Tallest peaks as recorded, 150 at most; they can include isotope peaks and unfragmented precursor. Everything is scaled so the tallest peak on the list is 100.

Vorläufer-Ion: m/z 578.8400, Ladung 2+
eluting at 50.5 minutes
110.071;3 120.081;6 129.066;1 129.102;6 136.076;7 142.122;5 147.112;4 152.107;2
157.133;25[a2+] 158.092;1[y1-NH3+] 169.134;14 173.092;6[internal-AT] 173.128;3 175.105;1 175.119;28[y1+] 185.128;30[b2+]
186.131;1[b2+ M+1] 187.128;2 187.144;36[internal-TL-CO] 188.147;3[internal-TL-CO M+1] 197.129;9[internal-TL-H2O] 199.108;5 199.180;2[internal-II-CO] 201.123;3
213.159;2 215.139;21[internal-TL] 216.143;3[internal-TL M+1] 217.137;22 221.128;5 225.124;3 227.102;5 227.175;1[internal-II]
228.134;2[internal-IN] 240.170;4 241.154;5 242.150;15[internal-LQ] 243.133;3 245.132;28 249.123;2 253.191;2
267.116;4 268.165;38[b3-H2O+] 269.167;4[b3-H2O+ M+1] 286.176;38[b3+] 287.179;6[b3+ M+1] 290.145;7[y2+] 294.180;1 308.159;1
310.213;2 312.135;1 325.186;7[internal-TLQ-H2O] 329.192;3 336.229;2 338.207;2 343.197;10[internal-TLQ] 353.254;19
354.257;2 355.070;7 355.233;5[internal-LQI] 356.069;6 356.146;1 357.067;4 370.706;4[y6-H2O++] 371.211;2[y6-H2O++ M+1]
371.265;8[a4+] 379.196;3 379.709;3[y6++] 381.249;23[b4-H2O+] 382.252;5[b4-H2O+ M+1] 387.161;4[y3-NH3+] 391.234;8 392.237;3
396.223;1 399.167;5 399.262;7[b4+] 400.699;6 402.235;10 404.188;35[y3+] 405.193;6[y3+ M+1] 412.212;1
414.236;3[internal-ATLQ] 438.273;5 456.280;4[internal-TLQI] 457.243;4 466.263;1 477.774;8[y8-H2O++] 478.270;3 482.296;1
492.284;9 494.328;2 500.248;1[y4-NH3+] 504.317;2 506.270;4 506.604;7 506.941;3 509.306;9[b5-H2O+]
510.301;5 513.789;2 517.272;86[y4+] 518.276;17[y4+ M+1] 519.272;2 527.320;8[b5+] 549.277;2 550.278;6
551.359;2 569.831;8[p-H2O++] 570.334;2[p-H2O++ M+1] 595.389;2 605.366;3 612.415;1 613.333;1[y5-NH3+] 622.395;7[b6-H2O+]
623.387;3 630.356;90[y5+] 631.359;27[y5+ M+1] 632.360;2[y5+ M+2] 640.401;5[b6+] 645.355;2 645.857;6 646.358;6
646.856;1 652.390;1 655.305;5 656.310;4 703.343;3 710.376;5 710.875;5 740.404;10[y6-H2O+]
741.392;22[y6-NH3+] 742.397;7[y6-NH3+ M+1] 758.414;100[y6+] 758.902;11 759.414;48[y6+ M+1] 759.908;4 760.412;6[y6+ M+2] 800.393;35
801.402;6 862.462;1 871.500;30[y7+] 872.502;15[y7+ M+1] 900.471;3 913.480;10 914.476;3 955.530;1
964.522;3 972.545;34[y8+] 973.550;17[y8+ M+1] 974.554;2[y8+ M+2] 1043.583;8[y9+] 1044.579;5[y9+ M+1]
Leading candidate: LATLQIINDR - 99%
Modifications: none; Mass error: +3.7 ppm; Intensity explained: 70%; Protein: Exostosin-2 (EXT2, Q93063); Position in protein: 408-417; Species: Homo sapiens; Order not shown by the fragments: none

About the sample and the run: Biological source: Homo sapiens. Fragmentation technique: HCD.